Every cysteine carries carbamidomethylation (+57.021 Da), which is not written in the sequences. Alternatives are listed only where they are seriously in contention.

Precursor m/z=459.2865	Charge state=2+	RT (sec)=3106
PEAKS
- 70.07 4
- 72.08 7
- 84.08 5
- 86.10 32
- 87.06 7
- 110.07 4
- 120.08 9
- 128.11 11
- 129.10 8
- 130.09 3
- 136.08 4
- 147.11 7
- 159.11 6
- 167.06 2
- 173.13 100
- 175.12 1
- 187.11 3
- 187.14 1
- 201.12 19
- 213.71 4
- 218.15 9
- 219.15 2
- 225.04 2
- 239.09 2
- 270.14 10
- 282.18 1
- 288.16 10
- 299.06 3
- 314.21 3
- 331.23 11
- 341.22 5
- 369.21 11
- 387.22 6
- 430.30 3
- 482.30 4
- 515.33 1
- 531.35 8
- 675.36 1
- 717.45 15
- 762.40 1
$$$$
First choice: SLSVTLGLK
Certainty: 0.98
Formula: C41H76N10O13 | Cleavages seen: 5 of 8 | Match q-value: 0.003 | Precursor neutral mass: 916.558 Da | Residues the ladder does not order: S1-L2, L6-L8
Identified fragments: immonium V at 72.08, immonium K-NH3 at 84.08, immonium L/I at 86.10, y1-H2O+ at 129.10, y1-NH3+ at 130.09, y1+ at 147.11, int. SV-CO at 159.11, a2+ at 173.13, int. SV at 187.11, b2+ at 201.12, b3-H2O+ at 270.14, b3+ at 288.16, int. VTL at 314.21, b4-H2O+ at 369.21, b4+ at 387.22, y4+ at 430.30, y5+ at 531.35, y7+ at 717.45

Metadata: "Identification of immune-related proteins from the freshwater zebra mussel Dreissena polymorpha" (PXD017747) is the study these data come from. organism=Dreissena polymorpha. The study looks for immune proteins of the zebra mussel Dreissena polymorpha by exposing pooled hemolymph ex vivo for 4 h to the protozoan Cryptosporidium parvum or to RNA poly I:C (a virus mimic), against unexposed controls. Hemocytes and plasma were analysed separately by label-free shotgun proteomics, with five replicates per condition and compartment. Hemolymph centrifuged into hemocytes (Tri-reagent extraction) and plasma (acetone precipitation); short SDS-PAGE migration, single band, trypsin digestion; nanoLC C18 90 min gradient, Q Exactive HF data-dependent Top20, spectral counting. Protease: trypsin. The experiment used Q Exactive HF as its mass spectrometer.